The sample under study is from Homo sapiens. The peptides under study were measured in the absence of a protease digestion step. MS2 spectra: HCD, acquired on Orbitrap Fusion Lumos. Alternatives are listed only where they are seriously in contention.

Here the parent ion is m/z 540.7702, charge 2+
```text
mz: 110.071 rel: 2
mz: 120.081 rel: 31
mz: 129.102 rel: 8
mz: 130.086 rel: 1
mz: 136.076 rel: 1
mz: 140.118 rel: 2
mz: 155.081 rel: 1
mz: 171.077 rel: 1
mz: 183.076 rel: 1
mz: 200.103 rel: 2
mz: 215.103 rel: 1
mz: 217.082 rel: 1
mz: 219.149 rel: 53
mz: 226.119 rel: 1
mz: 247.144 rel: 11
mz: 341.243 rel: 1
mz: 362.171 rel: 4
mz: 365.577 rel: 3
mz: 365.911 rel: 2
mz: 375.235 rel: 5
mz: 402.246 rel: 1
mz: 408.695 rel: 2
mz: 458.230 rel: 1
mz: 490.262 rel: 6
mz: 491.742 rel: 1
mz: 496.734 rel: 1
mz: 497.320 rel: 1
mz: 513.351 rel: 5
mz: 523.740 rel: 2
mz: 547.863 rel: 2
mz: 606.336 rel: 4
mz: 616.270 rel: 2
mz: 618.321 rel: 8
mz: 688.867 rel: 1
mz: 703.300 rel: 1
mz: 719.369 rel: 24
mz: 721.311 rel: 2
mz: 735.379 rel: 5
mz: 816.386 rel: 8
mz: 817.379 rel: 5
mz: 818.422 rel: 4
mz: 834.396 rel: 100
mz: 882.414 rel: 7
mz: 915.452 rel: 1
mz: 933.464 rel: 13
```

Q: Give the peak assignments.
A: 834.396 -> y7, 219.149 -> a2, 120.081 -> imm(F), 719.369 -> y6, 933.464 -> y8, 247.144 -> b2, 816.386 -> y7-H2O, 618.321 -> y5, 490.262 -> y4, 375.235 -> y3, 362.171 -> b3, 408.695 -> y7-H2O++, 915.452 -> y8-H2O, 217.082 -> int DT, 215.103 -> int VD, 458.230 -> y8-H2O++

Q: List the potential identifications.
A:
1) FVDTQDRSL: 99%